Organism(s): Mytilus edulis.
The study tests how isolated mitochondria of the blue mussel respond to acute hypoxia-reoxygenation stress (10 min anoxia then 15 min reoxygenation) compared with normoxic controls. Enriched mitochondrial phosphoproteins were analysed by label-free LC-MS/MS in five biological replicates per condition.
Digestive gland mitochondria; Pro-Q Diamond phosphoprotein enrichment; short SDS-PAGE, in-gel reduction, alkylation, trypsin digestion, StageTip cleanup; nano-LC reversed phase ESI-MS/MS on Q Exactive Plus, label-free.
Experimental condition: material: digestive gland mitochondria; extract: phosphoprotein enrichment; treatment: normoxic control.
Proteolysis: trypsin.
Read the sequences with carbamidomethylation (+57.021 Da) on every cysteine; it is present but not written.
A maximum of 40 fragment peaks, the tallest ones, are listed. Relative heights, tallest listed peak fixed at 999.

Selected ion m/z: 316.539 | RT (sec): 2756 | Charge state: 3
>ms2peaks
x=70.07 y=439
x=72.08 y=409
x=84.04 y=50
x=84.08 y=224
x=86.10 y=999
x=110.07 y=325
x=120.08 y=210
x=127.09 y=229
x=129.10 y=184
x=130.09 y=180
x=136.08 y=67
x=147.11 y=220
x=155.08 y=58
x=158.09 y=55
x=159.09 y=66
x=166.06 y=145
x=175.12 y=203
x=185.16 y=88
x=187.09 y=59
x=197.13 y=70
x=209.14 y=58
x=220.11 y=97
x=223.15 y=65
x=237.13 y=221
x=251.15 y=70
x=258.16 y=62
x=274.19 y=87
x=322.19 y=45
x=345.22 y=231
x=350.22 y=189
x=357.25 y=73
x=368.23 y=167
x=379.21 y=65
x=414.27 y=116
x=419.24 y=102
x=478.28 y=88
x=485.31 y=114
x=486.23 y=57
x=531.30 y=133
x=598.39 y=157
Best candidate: LVHLAGPLK
Certainty: very strong
Runners-up: none
Modifications: none
Molecular formula: C45H78N12O10
Theoretical neutral mass: 946.5964 Da
Explained intensity: 72%
Backbone bonds with an ion: 6 of 8
Residues the ladder does not order: L1-V2, P7-L8
Explained peaks: 70.07 -> Imm-P; 72.08 -> Imm-V; 84.08 -> Imm-K-NH3; 86.10 -> Imm-L/I; 110.07 -> Imm-H; 127.09 -> internal-GP-CO; 129.10 -> y1-H2O; 130.09 -> y1-NH3; 147.11 -> y1; 155.08 -> internal-GP; 185.16 -> a2; 209.14 -> internal-VH-CO; 223.15 -> internal-HL-CO; 237.13 -> internal-VH; 251.15 -> internal-HL; 322.19 -> internal-HLA; 350.22 -> b3; 357.25 -> y3; 368.23 -> y7^2+; 379.21 -> internal-HLAG; 414.27 -> y4; 485.31 -> y5; 598.39 -> y6